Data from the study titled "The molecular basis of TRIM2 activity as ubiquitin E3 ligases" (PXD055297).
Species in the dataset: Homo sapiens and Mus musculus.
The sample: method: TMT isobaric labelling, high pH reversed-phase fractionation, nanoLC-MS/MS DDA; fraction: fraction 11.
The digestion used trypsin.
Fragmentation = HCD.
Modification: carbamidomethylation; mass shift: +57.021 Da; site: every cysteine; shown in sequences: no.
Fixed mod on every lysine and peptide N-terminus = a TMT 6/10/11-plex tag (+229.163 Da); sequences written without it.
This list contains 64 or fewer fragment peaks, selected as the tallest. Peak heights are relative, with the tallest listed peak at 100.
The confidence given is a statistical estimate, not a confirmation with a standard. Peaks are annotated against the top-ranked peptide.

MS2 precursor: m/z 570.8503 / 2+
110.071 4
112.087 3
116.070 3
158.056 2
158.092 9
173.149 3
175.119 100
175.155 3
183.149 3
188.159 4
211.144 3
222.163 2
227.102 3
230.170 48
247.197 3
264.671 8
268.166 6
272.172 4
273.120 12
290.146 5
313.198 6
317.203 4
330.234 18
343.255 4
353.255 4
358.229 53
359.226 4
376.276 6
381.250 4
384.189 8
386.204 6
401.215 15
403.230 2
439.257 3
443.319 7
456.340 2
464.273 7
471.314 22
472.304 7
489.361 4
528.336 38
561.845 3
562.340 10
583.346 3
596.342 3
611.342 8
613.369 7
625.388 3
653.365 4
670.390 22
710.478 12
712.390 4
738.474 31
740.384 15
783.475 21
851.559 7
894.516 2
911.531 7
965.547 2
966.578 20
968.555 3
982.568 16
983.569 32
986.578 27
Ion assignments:
175.12,y1
290.15,y2
403.23,y3
613.37,y5
670.39,y6
783.48,y7
358.23,b1
471.31,b2
528.34,b3
625.39,b4
738.47,b5
851.56,b6
966.58,b7
158.09,y1-NH3
273.12,y2-NH3
386.20,y3-NH3
596.34,y5-NH3
653.37,y6-NH3
330.23,a1
443.32,a2
710.48,a5
561.85,parent-H2O^2
562.34,parent-NH3^2
183.15,int(PL-CO)
211.14,int(PL)
268.17,int(IGP)
381.25,int(IGPL)
439.26,int(PLID)
112.09,immonium R-NH3
230.17,cleaved tag
Peptide matches:
- QIGPLIDR (very strong)
Chemical formula: C48[13C]4H90N13[15N]O14; Calculated monoisotopic mass: 1139.6865 Da; Precursor mass error: -0.4 ppm; Share of listed intensity explained: 68%